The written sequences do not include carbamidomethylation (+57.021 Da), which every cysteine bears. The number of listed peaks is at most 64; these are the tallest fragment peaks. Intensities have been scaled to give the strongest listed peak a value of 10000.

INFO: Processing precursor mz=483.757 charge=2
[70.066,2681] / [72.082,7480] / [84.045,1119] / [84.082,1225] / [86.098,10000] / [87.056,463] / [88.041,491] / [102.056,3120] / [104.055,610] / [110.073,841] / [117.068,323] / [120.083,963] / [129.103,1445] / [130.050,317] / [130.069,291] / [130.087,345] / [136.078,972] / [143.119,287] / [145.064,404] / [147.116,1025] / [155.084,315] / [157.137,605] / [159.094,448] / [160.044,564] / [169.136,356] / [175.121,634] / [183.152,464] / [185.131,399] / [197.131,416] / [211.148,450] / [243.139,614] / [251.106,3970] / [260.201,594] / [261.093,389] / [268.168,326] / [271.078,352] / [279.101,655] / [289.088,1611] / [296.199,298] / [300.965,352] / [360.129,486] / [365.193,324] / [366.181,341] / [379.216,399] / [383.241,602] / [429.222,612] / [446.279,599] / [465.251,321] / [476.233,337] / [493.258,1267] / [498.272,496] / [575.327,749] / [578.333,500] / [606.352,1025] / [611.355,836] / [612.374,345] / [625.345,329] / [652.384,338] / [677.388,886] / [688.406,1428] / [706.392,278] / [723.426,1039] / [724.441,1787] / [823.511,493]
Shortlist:
- DYIEWLK (prob. 80%)
- anything else (prob. 20%)
Interpreted peaks: immonium L/I at 86.098; a2 at 251.106; immonium E at 102.056; y1-18 at 129.103; y5 at 688.406; immonium K-17 at 84.082; immonium E-18 at 84.045; y1 at 147.116; immonium Y at 136.078; y4 at 575.327; b2 at 279.101; internal-IEW at 429.222; y3 at 446.279; y2 at 260.201; a1 at 88.041; immonium W at 159.094; b2-18 at 261.093; y1-17 at 130.087

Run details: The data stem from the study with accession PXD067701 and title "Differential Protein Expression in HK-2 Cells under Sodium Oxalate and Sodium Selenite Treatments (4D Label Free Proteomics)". The sample was taken from Homo sapiens. Sample conditions: strain: HK-2; material: cells. Enzyme used for proteolysis: trypsin. The instrument in this experiment was Q Exactive; ions were fragmented by HCD.